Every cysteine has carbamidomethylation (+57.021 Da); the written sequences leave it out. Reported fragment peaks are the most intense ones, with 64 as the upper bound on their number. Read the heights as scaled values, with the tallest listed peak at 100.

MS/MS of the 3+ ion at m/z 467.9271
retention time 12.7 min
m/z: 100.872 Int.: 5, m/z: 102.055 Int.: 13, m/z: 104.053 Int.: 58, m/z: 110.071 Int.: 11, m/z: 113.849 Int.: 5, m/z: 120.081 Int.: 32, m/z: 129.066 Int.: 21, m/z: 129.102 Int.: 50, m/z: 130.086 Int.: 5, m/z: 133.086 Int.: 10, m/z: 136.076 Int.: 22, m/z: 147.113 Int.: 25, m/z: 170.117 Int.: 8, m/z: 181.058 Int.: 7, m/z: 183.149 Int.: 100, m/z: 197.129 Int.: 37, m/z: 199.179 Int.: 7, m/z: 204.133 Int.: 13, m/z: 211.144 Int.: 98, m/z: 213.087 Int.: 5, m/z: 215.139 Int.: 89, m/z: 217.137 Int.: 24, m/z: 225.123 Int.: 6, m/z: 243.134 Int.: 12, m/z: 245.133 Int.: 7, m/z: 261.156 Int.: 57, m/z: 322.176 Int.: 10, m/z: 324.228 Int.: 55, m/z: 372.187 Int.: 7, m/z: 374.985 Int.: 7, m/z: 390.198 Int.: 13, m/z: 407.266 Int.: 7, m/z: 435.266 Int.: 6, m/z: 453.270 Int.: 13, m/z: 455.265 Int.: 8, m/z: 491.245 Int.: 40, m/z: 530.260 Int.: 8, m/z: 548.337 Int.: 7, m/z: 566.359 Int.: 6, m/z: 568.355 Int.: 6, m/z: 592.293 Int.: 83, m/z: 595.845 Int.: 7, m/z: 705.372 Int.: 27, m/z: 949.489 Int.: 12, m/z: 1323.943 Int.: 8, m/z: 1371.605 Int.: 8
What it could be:
- EIPIIMITTEGGK	99%
PTMs: none; Molecular formula: C62H108N14O20S; Monoisotopic mass: 1400.7585 Da; Precursor error: +0.7 ppm; Bond coverage: 10 of 12; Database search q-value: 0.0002; Residues the ladder does not order: E1-I2, P3-I4
Identified fragments: 183.15 is internal-IP-CO, 211.14 is internal-IP, 215.14 is a2, 592.29 is y6, 104.05 is Imm-M, 261.16 is y3, 324.23 is internal-IPI, 129.10 is y1-H2O, 491.25 is y5, 705.37 is y7, 147.11 is y1, 217.14 is internal-IM-CO, 102.06 is a1, 204.13 is y2, 390.20 is y4, 453.27 is b4, 949.49 is y9, 243.13 is b2, 322.18 is b3-H2O, 455.27 is internal-PIIM, 245.13 is internal-IM, 548.34 is b5-H2O, 372.19 is y4-H2O, 566.36 is b5, 225.12 is b2-H2O, 568.36 is internal-PIIMI, 435.27 is b4-H2O, 130.09 is y1-NH3

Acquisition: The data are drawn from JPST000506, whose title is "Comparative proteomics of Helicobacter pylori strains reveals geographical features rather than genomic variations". The sample: organism: Helicobacter pylori. Enzymatic digestion was performed using trypsin.